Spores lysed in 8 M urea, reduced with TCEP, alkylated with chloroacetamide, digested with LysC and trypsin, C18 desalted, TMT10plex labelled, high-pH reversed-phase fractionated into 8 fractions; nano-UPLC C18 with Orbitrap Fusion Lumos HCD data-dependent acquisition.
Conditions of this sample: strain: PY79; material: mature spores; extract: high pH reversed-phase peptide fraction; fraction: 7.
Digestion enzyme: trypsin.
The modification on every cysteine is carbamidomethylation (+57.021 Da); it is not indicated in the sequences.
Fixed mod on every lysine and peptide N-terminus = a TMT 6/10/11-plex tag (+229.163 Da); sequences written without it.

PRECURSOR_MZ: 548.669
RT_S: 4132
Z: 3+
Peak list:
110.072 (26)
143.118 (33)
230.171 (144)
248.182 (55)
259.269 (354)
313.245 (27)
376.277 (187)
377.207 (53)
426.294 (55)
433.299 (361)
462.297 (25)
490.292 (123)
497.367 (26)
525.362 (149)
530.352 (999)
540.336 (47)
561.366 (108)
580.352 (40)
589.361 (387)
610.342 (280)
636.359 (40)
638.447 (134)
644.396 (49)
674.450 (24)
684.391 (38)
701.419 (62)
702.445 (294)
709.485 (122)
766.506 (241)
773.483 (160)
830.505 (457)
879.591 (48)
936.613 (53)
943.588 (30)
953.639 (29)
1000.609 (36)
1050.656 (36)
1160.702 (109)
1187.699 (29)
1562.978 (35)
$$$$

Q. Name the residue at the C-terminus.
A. Lysine [K].

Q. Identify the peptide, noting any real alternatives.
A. M[Oxidation]LVIAGLGNPGK
Estimated probability: 99%
Alternative assignments: n/a

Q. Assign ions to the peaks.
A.
* 376.28 = y1
* 433.30 = y2
* 530.35 = y3
* 644.40 = y4
* 701.42 = y5
* 377.21 = b1
* 490.29 = b2
* 589.36 = b3
* 702.45 = b4
* 773.48 = b5
* 830.51 = b6
* 943.59 = b7
* 1000.61 = b8
* 684.39 = y5-17
* 426.29 = b2-64
* 525.36 = b3-64
* 638.45 = b4-64
* 709.49 = b5-64
* 766.51 = b6-64
* 879.59 = b7-64
* 936.61 = b8-64
* 1050.66 = b9-64
* 462.30 = a2
* 561.37 = a3
* 674.45 = a4
* 230.17 = whole tag

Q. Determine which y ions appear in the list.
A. y1, y2, y3, y4 and y5.